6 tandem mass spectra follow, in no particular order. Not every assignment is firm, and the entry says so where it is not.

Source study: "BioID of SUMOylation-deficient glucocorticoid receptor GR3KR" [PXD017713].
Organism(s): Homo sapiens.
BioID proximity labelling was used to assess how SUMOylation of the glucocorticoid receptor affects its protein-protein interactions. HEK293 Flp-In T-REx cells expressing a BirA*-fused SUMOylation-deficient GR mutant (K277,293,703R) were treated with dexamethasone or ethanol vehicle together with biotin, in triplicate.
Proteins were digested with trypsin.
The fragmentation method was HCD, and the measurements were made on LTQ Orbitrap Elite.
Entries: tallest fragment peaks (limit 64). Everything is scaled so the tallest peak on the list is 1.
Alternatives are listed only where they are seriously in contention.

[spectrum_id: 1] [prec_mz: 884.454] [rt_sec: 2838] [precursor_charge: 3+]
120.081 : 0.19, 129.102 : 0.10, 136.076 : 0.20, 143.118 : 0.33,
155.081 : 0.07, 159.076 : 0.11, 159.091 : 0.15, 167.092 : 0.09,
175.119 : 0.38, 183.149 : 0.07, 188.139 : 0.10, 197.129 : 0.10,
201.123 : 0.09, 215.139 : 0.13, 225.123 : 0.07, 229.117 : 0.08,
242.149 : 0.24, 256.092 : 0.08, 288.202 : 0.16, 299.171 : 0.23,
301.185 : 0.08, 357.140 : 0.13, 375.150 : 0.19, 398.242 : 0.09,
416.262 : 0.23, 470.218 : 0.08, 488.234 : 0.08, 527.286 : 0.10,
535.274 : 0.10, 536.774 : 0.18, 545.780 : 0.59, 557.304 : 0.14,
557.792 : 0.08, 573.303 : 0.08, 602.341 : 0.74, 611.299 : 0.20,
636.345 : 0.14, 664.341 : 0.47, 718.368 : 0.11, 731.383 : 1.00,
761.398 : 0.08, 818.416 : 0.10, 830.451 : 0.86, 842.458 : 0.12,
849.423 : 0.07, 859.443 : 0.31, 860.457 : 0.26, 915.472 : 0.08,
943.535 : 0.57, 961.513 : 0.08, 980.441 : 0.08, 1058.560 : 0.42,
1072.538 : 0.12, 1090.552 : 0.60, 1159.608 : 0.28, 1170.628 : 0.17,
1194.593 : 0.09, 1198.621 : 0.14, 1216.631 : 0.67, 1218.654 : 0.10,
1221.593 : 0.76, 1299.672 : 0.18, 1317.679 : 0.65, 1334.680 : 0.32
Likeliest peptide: (cam)-LQVEHPVTEMITGTDLVEWQLR, weak, 40% or LQVEH(cam)PVTEMITGTDLVEWQLR, very weak, 15% or LQVE(cam)HPVTEMITGTDLVEWQLR, very weak, 5%
Localization is not certain.
Ions assigned (best match): a1 at 143.118; TG internal at 159.076; immonium W at 159.091; y1 at 175.119; PV internal at 197.129; VT internal at 201.123; IT internal at 215.139; VE internal at 229.117; QL internal at 242.149; y2 at 288.202; b2 at 299.171; TGTD internal at 375.150; b3 at 398.242; y3 at 416.262; b4 at 527.286; b9-H2O++ at 536.774; b9++ at 545.780; y4 at 602.341; b10++ at 611.299; a5 at 636.345; b5 at 664.341; b12++ at 718.368; y5 at 731.383; b6 at 761.398; y6 at 830.451; b7-H2O at 842.458; b7 at 860.457; y7 at 943.535; b8 at 961.513; y8 at 1058.560; b9-H2O at 1072.538; b9 at 1090.552; y9 at 1159.608; y10-H2O at 1198.621; y10 at 1216.631; b10 at 1221.593; y11-H2O at 1299.672; y11 at 1317.679; b11 at 1334.680

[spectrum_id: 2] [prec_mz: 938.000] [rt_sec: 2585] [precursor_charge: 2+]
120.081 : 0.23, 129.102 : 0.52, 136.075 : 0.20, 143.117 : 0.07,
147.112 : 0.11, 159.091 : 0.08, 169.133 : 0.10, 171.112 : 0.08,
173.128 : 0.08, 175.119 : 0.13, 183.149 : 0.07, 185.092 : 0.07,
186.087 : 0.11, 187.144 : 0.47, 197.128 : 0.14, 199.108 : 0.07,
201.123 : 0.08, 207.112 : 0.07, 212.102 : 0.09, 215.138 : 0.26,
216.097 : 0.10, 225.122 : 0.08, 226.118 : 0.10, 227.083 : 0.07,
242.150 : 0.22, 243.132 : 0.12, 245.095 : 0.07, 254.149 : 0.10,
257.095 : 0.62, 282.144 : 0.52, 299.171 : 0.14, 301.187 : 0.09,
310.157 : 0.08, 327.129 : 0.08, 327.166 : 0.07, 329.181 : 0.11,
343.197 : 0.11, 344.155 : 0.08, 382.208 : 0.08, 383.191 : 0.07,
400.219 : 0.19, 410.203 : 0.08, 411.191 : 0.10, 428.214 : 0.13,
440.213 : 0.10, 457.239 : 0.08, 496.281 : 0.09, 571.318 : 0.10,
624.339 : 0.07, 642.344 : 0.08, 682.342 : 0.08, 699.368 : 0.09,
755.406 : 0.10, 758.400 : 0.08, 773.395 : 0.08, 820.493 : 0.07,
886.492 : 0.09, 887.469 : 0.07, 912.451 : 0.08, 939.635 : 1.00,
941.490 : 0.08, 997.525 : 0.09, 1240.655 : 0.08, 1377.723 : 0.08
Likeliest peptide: TLQGLEIE(cam)LQSQLSMK, very weak, 25% or TLQGLE(cam)IELQSQLSMK, very weak, 5% or TLQGLEIELQSQLSM(cam)K, very weak, 5%
Localization is not certain.
Ions assigned (best match): y1-H2O at 129.102; y1 at 147.112; a2 at 187.144; b2-H2O at 197.128; b2 at 215.138; LQG internal at 299.171; LQS internal at 329.181; b3 at 343.197; QSQ internal at 344.155; b4-H2O at 382.208; b4-NH3 at 383.191; b4 at 400.219; E(cam)LQ-H2O internal at 410.203; E(cam)LQ internal at 428.214; LQSQ internal at 457.239; b6-H2O at 624.339; b6 at 642.344; y15++ at 887.469; b8 at 941.490

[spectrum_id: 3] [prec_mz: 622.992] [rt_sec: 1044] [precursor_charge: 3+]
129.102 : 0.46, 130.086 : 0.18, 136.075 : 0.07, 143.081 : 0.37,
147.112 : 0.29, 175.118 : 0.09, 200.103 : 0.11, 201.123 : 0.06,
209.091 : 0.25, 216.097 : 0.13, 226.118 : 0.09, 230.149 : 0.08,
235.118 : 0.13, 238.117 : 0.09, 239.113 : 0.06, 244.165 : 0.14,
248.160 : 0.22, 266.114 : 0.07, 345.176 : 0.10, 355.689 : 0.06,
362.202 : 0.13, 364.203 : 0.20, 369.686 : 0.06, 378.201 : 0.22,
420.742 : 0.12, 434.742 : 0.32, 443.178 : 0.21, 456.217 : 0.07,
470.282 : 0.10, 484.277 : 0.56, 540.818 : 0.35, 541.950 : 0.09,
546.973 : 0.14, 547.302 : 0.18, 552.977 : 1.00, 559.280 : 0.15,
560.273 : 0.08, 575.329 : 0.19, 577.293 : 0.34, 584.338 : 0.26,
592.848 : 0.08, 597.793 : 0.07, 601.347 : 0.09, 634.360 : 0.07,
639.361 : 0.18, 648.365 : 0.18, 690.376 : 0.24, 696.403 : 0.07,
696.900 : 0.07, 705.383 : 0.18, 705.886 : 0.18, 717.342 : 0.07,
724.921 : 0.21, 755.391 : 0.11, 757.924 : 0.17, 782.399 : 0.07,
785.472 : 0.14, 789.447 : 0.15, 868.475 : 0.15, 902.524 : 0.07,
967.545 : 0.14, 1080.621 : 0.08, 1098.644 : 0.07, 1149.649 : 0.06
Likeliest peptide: DKPHVNVGTIGH(cam)VDHGK, very weak, 20% or DKPH(cam)VNVGTIGHVDHGK, very weak, 10%
Localization is not certain.
Ions assigned (best match): y1-H2O at 129.102; y1-NH3 at 130.086; y1 at 147.112; b2-H2O at 226.118; y4 at 456.217; y15+++ at 541.950; b5-NH3 at 560.273; y14-NH3++ at 755.391

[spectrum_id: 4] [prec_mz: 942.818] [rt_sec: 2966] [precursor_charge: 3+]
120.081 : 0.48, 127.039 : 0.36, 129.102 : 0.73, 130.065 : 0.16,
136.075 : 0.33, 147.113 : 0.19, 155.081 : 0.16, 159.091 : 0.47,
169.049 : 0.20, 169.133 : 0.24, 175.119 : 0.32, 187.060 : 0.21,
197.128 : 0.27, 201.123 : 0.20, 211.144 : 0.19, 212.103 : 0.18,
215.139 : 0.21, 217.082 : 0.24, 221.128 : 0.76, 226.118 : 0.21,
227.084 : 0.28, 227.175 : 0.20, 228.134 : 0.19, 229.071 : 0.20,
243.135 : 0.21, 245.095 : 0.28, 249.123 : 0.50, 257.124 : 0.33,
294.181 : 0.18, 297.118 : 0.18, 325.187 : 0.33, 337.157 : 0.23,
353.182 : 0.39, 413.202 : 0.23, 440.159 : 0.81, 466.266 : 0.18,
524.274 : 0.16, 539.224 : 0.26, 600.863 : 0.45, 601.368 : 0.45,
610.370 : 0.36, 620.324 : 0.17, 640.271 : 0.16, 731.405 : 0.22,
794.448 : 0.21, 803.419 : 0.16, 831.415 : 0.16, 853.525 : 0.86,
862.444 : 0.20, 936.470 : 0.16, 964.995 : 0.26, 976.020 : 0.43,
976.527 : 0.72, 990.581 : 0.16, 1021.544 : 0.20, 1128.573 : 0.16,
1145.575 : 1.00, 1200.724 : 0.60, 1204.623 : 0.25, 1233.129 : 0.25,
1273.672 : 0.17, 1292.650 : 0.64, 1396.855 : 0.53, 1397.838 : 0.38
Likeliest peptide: TFIGPGGNMPGYLRPETAQGIFLNFK as its M+1 isotope, very weak, 25% or TFIGPGGNMPGYLRPETAQGIFLN(deam)FK, very weak, 15% or TFIGPGGNMPGYLRPETAQ(deam)GIFLNFK, very weak, 10% or TFIGPGGN(deam)MPGYLRPETAQGIFLNFK, very weak, 5%
Ions assigned (best match): immonium F at 120.081; y1-H2O at 129.102; immonium Y at 136.075; y1 at 147.113; a2 at 221.128; b2 at 249.123; y2 at 294.181; p-H2O+++ at 936.470; y17++ at 976.020; y17++ iso1 at 976.527

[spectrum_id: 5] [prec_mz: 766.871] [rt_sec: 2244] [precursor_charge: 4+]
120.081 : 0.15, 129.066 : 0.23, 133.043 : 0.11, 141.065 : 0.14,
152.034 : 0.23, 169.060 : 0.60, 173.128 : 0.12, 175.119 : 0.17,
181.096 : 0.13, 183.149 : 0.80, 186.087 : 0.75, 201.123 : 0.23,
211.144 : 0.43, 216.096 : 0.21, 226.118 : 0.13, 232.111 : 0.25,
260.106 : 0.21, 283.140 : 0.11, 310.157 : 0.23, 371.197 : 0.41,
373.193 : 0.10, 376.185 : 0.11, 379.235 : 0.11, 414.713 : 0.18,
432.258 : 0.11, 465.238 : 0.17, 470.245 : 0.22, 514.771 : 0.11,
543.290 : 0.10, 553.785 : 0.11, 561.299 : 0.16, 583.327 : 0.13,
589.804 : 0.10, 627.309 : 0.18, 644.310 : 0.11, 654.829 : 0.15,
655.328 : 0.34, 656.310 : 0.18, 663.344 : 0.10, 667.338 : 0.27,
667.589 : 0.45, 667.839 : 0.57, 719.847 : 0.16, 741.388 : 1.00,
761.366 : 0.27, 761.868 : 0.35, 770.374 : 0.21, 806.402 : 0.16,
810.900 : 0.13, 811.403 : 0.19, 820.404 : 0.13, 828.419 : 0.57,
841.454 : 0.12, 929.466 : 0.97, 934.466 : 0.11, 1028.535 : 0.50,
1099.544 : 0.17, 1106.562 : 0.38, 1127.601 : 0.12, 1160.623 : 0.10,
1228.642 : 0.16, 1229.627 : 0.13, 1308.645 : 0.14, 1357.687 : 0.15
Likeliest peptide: none found

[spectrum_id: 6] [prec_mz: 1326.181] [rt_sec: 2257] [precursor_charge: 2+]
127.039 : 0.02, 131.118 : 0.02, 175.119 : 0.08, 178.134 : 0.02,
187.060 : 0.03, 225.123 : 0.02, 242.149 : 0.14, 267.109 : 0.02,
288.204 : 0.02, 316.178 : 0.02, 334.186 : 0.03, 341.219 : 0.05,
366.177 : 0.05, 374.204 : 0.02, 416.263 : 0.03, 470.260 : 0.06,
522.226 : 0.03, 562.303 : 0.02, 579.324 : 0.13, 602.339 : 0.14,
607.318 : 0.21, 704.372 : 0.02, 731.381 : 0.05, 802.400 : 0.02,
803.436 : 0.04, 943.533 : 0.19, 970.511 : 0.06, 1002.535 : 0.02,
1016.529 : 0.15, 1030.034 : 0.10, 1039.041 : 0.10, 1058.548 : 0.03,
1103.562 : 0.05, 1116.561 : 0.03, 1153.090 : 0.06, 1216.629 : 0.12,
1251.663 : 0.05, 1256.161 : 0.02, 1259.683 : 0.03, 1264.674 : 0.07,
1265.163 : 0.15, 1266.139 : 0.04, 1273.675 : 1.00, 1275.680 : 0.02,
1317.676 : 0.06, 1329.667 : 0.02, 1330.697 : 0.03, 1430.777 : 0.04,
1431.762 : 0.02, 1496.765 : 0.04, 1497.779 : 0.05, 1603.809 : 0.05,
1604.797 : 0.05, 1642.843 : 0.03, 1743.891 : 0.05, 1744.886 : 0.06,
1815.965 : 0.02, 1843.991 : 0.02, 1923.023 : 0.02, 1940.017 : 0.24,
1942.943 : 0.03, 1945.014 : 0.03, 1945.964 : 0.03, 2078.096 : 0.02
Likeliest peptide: not identified